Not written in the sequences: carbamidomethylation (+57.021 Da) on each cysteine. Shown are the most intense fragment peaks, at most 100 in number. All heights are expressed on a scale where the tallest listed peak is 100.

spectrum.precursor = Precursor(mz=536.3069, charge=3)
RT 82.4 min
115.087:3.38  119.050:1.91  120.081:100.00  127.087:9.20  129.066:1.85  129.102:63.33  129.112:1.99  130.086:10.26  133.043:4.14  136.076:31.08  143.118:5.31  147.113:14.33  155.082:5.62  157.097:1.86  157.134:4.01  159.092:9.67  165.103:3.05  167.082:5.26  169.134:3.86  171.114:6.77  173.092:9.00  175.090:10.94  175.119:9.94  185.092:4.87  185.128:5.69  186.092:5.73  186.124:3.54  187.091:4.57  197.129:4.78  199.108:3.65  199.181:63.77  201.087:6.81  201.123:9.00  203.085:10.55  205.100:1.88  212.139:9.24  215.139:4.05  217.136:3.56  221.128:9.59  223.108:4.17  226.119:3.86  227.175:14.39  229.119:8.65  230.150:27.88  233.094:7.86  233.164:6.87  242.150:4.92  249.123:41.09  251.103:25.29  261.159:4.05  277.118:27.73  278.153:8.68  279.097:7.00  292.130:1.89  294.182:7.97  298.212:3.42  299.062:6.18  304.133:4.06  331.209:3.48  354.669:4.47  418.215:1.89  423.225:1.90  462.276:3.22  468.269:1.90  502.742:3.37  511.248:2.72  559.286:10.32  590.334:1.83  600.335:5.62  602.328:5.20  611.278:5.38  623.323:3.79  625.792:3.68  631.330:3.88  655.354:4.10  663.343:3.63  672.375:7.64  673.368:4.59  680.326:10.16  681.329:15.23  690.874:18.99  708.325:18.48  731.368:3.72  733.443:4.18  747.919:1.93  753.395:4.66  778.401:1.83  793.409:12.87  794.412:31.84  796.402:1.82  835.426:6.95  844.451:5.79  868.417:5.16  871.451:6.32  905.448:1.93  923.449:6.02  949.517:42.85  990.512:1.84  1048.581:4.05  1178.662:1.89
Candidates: {"LIAMTKPVYQAIMK": "99%"}
Modifications: none | Calculated mass: 1605.8986 Da | Error: +0.1 ppm | Bond coverage: 9 of 13 | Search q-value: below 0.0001 | Protein's organism: Nematostella vectensis | Neutral mass: 1605.899 Da
Fragment annotation:
- 199.181: a2
- 129.102: y1-H2O
- 949.517: y8
- 136.076: Y immonium
- 690.874: y12^2+
- 227.175: b2
- 147.113: y1
- 559.286: internal PVYQA
- 130.086: y1-NH3
- 278.153: y2
- 672.375: internal PVYQAI
- 600.335: b11-NH3^2+
- 753.395: y6
- 655.354: y11^2+
- 304.133: internal AMT
- 298.212: b3
- 462.276: y4
- 1178.662: y10
- 590.334: y5

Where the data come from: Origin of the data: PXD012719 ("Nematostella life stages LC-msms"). Taxon: Nematostella vectensis. The protease used was trypsin. Fragment spectra were generated by HCD and measured on Q Exactive.